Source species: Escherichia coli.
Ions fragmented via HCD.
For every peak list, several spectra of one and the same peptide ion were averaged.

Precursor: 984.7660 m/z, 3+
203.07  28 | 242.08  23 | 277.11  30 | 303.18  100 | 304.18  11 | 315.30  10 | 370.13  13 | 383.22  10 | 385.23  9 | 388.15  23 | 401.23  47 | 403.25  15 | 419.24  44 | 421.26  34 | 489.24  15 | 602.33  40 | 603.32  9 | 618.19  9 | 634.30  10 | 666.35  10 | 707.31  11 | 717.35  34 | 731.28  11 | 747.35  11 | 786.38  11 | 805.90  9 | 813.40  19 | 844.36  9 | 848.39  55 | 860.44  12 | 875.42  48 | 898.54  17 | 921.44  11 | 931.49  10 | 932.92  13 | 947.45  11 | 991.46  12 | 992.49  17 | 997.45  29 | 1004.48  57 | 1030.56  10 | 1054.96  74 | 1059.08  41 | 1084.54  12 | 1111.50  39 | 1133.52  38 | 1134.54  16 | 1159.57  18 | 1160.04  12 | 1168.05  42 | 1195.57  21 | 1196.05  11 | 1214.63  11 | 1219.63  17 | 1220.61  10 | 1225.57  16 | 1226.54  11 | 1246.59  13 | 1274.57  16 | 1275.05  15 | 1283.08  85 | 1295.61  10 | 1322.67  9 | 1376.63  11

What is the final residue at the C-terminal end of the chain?
Arginine, i.e. R.

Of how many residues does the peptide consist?
It has 26 residues.

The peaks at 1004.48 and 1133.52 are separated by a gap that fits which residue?
The peaks are 129.04 apart, matching glutamate (E) with residue mass 129.04.

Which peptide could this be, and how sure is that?
DSGQN(+0.98)DLIDEDTRDMLEGVMDIADQR (prob. 0.99)

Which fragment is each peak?
303.18 [y2], 489.24 [y4], 602.33 [y5], 717.35 [y6], 848.39 [y7], 947.45 [y8], 1004.48 [y9], 1133.52 [y10], 1246.59 [y11], 875.42 [y15++], 932.92 [y16++], 997.45 [y17++], 1054.96 [y18++], 1111.50 [y19++], 1168.05 [y20++], 1225.57 [y21++], 1283.08 [y22++], 203.07 [b2], 388.15 [b4], 618.19 [b6], 731.28 [b7], 844.36 [b8], 1274.57 [y22-NH3++], 242.08 [b3-H2O], 370.13 [b4-H2O], 304.18 [y2 isotope], 603.32 [y5 isotope], 1275.05 [y22-NH3++ isotope]

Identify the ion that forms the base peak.
m/z 303.18 is due to y2, that is, the last 2 residues (QR), charge 1+.

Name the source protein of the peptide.
Magnesium and cobalt efflux protein CorC (corC, P0AE78), residues 43 to 68.

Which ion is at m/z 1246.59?
At m/z 1246.59 the ion is y11, which denotes the last 11 residues (LEGVMDIADQR), charge 1+.